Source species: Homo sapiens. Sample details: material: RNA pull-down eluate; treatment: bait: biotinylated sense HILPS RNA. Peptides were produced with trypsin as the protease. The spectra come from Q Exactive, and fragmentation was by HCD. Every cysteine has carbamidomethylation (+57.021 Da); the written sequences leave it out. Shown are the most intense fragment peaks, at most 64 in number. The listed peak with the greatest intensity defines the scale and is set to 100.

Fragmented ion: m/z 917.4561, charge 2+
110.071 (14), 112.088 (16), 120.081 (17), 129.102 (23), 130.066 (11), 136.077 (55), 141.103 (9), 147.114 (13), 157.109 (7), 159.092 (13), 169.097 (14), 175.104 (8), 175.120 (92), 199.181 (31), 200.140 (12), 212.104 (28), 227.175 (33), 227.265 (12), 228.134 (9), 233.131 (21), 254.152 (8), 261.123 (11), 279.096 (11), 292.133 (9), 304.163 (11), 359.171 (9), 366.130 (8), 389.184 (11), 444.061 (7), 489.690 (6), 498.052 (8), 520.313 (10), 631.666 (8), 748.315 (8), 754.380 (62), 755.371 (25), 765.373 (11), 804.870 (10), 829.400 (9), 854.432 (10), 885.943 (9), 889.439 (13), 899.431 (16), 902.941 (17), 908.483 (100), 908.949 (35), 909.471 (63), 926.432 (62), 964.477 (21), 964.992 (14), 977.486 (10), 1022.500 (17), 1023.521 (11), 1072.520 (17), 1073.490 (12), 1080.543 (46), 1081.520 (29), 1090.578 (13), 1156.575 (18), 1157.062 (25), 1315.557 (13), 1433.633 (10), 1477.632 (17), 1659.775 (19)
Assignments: 112.088 [imm R-NH3], 136.077 [imm Y], 157.109 [y1-H2O], 175.120 [y1], 199.181 [a2], 227.175 [b2], 292.133 [internal QY], 304.163 [y2], 754.380 [b6], 908.483 [y7], 908.949 [parent-NH3(2+)], 926.432 [b8], 1023.521 [y8], 1080.543 [y9], 1477.632 [y12-NH3], 1659.775 [b14]
Plausible peptides:
1. LILYNDGDSLQYIER + a sodium ion in place of a proton (+21.982 Da) (site open) [40%]